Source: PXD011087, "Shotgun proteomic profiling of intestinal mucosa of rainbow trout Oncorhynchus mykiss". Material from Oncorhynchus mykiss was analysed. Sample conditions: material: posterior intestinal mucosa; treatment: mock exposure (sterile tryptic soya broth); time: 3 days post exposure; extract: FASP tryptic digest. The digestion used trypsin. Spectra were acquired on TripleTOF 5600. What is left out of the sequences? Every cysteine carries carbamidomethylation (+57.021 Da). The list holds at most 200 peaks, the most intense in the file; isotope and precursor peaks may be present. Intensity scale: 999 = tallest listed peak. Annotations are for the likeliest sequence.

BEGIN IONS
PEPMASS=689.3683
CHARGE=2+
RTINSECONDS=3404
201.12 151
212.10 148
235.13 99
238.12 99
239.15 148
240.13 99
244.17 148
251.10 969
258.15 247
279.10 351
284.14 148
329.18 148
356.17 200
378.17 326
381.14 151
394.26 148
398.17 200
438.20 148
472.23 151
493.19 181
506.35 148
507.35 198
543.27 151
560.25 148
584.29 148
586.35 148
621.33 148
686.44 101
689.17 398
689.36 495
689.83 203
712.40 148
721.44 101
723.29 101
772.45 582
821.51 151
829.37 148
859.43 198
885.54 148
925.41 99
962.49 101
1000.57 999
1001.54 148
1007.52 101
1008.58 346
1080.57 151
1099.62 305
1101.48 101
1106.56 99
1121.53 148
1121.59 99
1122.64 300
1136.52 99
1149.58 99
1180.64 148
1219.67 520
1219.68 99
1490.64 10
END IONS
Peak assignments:
* 244.17 = y2
* 586.35 = y6
* 772.45 = y8
* 885.54 = y9
* 1000.57 = y10
* 1099.62 = y11
* 279.10 = b2
* 378.17 = b3
* 493.19 = b4
* 962.49 = b9
* 251.10 = a2
Sequences that fit:
1. DYVDISVAVATPK | 99%
Modified residues: none; Error: +2.4 ppm; Explained intensity: 35%; Cleavages seen: 7 of 12; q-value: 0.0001; Observed mass: 1376.722 Da